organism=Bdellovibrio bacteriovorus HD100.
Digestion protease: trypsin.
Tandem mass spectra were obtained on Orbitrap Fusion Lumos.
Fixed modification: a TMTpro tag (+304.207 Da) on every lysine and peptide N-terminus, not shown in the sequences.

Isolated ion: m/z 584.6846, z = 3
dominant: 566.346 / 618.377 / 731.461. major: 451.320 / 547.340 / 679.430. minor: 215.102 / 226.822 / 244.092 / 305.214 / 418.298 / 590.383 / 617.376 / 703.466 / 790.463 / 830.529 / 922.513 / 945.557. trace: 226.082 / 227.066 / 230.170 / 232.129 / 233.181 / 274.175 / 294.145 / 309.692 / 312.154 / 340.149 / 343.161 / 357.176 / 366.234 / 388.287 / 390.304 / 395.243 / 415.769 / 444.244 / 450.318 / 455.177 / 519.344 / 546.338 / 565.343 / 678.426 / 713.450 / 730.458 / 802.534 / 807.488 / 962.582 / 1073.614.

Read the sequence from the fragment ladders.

The precursor, m/z 584.6846 with charge state 3+, has neutral mass 1751.032 Da.

y series (read from the C-terminus; start 19.018, water plus a proton):
y1 451.320: +432.302 = K(+304.21)
y2 566.346: +115.026 = D
y3 679.430: +113.084 = L/I
y4 807.488: +128.058 = Q
y5 922.513: +115.025 = D
Remainder from the last y ion to MH+: 829.53 = a gap of unknown composition

b series (read from the N-terminus; start 1.007, a proton):
b1 418.298: +417.291 = L/I with the terminal +304.21
b2 547.340: +129.042 = E
b3 618.377: +71.037 = A
b4 731.461: +113.084 = L/I
b5 830.529: +99.068 = V
b6 945.557: +115.028 = D
b7 1073.614: +128.057 = Q
Last b ion to MH+ minus water: 660.41 = a gap of unknown composition

Sequence matched: LEAIVDQLDK (theoretical mass 1751.033 Da). Note that the steps do not separate L from I.

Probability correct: 99%
Peaks accounted for: [(215.10, "VD internal"), (244.09, "DQ internal"), (305.21, "intact tag"), (343.16, "VDQ internal"), (357.18, "DQL internal"), (390.30, "a1+"), (395.24, "y4-H2O++"), (418.30, "b1+"), (451.32, "y1+"), (519.34, "a2+"), (547.34, "b2+"), (566.35, "y2+"), (590.38, "a3+"), (618.38, "b3+"), (679.43, "y3+"), (703.47, "a4+"), (713.45, "b4-H2O+"), (731.46, "b4+"), (790.46, "y4-NH3+"), (802.53, "a5+"), (807.49, "y4+"), (830.53, "b5+"), (922.51, "y5+"), (945.56, "b6+"), (1073.61, "b7+")]